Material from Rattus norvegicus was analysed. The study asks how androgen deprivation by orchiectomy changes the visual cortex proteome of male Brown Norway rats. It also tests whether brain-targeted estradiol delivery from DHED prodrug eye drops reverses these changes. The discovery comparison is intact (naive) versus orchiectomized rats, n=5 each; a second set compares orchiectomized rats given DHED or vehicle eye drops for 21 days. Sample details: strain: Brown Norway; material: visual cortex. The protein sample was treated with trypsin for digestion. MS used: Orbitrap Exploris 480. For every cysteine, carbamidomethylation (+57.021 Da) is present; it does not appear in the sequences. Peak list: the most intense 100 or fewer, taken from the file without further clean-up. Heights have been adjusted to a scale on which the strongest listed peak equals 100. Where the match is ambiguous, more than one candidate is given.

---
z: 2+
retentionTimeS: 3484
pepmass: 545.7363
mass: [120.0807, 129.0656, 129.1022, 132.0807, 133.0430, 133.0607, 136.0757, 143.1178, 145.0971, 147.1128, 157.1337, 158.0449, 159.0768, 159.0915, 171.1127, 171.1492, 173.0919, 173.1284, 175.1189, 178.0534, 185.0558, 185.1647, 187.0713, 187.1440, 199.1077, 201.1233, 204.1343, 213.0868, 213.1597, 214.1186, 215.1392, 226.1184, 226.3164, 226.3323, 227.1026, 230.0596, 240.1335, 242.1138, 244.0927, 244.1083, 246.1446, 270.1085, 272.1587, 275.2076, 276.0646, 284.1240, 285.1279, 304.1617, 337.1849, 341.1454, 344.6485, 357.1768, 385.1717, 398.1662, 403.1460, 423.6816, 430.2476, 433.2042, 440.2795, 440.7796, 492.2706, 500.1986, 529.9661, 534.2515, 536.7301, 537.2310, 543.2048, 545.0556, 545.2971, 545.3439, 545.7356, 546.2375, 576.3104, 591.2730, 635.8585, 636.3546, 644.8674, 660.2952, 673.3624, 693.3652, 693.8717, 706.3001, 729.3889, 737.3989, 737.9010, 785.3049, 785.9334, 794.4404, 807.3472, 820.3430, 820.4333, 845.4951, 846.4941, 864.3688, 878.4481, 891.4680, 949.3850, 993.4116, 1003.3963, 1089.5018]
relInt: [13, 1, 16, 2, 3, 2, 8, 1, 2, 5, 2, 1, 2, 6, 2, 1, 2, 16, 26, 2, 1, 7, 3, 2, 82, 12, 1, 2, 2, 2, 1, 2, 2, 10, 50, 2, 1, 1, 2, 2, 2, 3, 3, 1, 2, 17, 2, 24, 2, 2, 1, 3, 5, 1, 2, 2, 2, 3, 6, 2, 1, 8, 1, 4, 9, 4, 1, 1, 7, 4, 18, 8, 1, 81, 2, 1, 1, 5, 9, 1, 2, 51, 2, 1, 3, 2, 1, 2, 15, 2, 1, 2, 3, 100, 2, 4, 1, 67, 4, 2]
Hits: {"ETPGDASEER": "probable, 90%"}
Mods: none
Formula: C42H67N13O21
Mass error: +0.6 ppm
Matched intensity: 30%
Bonds covered: 5 of 9
Precursor neutral mass: 1089.458 Da
Stretches of unproven order: E1-G4, A6-S7
Matched peaks: 175.12 y1, 213.09 b2-H2O, 244.09 internal GDA, 270.11 internal PGD, 304.16 y2, 341.15 internal PGDA, 344.65 y6-H2O 2+, 357.18 a4, 385.17 b4, 403.15 internal DASE, 433.20 y3, 500.20 b5, 536.73 prec-H2O 2+, 537.23 prec-H2O 2+ 13C, 545.74 prec 2+, 546.24 prec 2+ 13C, 591.27 y5, 706.30 y6